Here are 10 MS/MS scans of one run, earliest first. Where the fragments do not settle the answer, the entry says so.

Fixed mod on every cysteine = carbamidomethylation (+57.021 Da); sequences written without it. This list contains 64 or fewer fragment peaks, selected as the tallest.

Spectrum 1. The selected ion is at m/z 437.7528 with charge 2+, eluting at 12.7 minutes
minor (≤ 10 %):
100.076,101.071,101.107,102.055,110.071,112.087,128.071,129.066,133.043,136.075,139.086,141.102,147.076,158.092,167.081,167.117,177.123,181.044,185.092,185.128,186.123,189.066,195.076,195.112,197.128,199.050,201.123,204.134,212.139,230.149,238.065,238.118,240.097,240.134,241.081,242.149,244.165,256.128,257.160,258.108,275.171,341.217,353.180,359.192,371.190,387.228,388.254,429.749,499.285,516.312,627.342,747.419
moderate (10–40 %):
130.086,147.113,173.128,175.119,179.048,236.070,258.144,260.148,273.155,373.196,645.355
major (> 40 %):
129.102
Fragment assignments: 147.113 y1+, 275.171 y2+, 388.254 y3+, 516.312 y4+, 645.355 y5+, 387.228 y6++, 230.149 b2+, 359.192 b3+, 129.102 y1-H2O+, 130.086 y1-NH3+, 257.160 y2-H2O+, 258.144 y2-NH3+, 499.285 y4-NH3+, 627.342 y5-H2O+, 212.139 b2-H2O+, 353.180 EQL-H2O internal, 371.190 EQL internal, 101.071 immonium Q, 101.107 immonium K, 102.055 immonium E
Candidate: TKEQLQK
Confidence: 0.98
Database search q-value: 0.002 | Precursor neutral mass: 873.491 Da

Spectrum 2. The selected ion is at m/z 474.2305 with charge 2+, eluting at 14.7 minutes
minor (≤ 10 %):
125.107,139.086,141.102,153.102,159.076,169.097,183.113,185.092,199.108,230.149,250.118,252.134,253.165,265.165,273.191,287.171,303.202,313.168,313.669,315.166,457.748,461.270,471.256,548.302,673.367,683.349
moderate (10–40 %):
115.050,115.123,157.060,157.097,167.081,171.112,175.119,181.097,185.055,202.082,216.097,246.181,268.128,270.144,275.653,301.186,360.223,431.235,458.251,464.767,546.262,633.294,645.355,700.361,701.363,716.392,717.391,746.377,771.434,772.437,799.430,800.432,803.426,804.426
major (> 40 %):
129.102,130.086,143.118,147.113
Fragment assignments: 175.119 y1+, 431.235 y3+, 546.262 y4+, 633.294 y5+, 746.377 y6+, 202.082 b2+, 315.166 b3+, 185.055 b2-NH3+, 287.171 a3+
Candidate: SNLSDQQR
Confidence: 0.80
Precursor neutral mass: 946.446 Da

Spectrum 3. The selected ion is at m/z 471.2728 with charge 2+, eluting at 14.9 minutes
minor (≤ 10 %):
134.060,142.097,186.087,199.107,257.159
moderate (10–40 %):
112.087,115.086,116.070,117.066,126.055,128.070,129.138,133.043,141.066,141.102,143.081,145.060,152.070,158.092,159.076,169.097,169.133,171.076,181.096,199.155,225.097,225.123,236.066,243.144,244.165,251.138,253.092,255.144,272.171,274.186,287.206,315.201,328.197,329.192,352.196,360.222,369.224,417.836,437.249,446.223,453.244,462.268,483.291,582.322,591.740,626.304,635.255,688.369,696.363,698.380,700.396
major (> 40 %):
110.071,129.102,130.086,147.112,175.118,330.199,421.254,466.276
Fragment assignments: 147.112 y1+, 244.165 y2+, 315.201 y3+, 700.396 y7+, 698.380 b7+, 129.102 y1-H2O+, 130.086 y1-NH3+, 225.123 b2-NH3+, 328.197 a3+, 462.268 precursor-H2O++
Candidate: QLNATVAPK
Confidence: 0.55
Precursor neutral mass: 940.531 Da

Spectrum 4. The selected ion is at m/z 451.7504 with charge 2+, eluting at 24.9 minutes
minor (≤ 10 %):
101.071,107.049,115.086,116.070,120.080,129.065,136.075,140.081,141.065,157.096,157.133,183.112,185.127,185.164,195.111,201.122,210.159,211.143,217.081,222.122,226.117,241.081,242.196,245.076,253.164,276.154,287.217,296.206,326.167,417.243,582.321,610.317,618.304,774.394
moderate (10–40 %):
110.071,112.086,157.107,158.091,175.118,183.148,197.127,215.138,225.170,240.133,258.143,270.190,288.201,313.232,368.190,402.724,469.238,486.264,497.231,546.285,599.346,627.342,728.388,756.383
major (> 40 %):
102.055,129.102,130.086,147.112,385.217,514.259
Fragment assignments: 147.112 y1+, 276.154 y2+, 270.190 b2+, 385.217 b3+, 514.259 b4+, 627.342 b5+, 756.383 b6+, 129.102 y1-H2O+, 130.086 y1-NH3+, 258.143 y2-H2O+, 253.164 b2-NH3+, 368.190 b3-NH3+, 497.231 b4-NH3+, 610.317 b5-NH3+, 242.196 a2+, 486.264 a4+, 599.346 a5+, 728.388 a6+, 217.081 DE-CO internal, 245.076 DE internal, 102.055 immonium E, 112.086 immonium R-NH3
Candidate: RIDELEK
Confidence: 0.70
Precursor neutral mass: 901.486 Da

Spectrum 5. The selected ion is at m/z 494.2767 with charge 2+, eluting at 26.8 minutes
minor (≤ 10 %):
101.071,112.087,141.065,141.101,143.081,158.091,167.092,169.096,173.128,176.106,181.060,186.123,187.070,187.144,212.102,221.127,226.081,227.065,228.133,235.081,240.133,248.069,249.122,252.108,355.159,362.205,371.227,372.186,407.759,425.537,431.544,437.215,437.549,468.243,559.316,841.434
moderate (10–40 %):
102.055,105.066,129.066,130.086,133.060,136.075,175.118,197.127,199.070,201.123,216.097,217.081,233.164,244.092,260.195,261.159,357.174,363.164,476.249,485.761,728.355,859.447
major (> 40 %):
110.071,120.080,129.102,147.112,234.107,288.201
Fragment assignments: 147.112 y1+, 260.195 y2+, 859.447 y8+, 186.123 b2+, 372.186 b4+, 728.355 b7+, 841.434 b8+, 129.102 y1-H2O+, 130.086 y1-NH3+, 371.227 y3-H2O+, 169.096 b2-NH3+, 240.133 b3-NH3+, 355.159 b4-NH3+, 468.243 b5-NH3+, 485.761 precursor-NH3++, 102.055 immonium E
Candidate: KGADINELK
Confidence: 0.85
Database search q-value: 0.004 | From protein: Sodium/potassium-transporting ATPase subunit alpha (bma-eat-6, A0A0K0J331) | Taxon: Brugia malayi | Precursor neutral mass: 986.539 Da

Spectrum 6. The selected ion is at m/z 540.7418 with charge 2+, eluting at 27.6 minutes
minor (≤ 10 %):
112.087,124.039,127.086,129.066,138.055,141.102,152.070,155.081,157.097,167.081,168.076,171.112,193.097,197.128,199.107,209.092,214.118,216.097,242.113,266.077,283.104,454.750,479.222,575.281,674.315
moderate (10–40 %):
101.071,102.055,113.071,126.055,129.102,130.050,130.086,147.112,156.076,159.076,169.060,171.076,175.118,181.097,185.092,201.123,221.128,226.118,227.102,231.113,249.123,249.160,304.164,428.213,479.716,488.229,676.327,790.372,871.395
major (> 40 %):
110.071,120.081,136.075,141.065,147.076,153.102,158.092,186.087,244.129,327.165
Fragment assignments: none made
Candidate: not identified
Precursor neutral mass: 1079.469 Da

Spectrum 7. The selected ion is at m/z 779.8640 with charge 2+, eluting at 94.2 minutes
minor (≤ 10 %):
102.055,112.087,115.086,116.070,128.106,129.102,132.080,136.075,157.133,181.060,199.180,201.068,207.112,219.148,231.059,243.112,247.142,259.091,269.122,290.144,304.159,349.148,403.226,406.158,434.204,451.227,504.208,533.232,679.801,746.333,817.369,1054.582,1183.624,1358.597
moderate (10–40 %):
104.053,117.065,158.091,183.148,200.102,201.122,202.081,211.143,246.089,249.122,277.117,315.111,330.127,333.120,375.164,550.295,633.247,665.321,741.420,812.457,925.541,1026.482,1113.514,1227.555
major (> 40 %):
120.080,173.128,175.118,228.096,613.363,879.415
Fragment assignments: none made
Candidate: unassigned
Precursor neutral mass: 1557.713 Da

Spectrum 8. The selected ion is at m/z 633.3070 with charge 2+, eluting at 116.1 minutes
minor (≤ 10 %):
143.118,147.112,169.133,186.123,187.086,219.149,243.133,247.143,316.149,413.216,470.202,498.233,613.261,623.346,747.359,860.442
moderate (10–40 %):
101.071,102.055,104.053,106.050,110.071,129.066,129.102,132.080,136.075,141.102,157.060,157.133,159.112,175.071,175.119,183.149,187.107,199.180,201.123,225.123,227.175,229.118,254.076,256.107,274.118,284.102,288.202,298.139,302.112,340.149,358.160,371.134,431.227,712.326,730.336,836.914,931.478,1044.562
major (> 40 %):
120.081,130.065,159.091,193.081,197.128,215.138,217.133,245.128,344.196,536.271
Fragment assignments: 106.050 y1+, 193.081 y2+, 536.271 y5+, 243.133 b2+, 358.160 b3+, 730.336 b6+, 175.071 y2-H2O+, 225.123 b2-H2O+, 340.149 b3-H2O+, 613.261 b5-H2O+, 712.326 b6-H2O+, 102.055 a1+, 215.138 a2+, 344.196 VPF internal, 431.227 SVPF internal, 120.081 immonium F, 159.091 immonium W
Candidate: EIDWSVPFVSS
Confidence: 0.85
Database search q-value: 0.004 | From protein: carbonyl reductase (NADPH) (Bm1_44405, A0A0K0IP49) | Taxon: Brugia malayi | Precursor neutral mass: 1264.599 Da
Probable second peptide in the scan: LLDWAQQLAIEEEGKR (3+, m/z 633.67): 175.119 y1+, 227.175 b2+, 747.359 y6+, 860.442 y7+, 931.478 y8+, 1044.562 y9+

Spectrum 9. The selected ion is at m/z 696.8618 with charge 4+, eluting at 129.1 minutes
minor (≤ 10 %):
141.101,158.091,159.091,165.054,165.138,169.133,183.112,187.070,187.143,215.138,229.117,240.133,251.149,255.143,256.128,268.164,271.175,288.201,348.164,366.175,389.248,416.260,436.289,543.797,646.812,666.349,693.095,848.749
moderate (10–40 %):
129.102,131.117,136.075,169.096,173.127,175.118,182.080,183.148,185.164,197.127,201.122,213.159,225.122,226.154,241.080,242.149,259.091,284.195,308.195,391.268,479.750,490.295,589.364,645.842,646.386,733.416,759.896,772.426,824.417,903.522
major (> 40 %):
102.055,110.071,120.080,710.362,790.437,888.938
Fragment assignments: none made
Candidate: not identified
Precursor neutral mass: 2783.418 Da

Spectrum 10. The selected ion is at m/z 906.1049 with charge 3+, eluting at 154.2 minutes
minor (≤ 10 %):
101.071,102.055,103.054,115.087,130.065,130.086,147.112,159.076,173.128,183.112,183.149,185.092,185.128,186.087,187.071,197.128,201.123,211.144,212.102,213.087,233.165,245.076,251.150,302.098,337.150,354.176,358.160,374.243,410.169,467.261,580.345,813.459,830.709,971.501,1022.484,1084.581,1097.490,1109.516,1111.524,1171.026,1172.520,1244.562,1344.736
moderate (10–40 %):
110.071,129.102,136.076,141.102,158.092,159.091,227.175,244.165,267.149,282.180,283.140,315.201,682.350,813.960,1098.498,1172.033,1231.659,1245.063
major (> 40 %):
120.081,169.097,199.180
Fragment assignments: none made
Candidate: not identified
Precursor neutral mass: 2715.293 Da
Part of the spectrum fits: NAPAIIFIDELDAIAPK (2+, m/z 906.00): 147.112 y1+, 186.087 b2+, 244.165 y2+, 283.140 b3+, 315.201 y3+, 354.176 b4+, 467.261 b5+, 580.345 b6+, 971.501 y9+, 1084.581 y10+, 1231.659 y11+, 1344.736 y12+

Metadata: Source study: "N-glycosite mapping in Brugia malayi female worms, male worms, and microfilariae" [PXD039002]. The sample was sourced from Brugia malayi. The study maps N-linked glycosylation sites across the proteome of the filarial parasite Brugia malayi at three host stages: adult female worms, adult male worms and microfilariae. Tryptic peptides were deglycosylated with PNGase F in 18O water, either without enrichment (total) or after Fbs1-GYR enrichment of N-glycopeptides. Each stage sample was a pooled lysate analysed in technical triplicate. Sample details: material: microfilariae; time: microfilariae; treatment: PNGase F deglycosylation in 18O water; extract: total tryptic peptides (no enrichment). Cleavage enzyme: trypsin. Data were collected with HCD fragmentation on Q Exactive.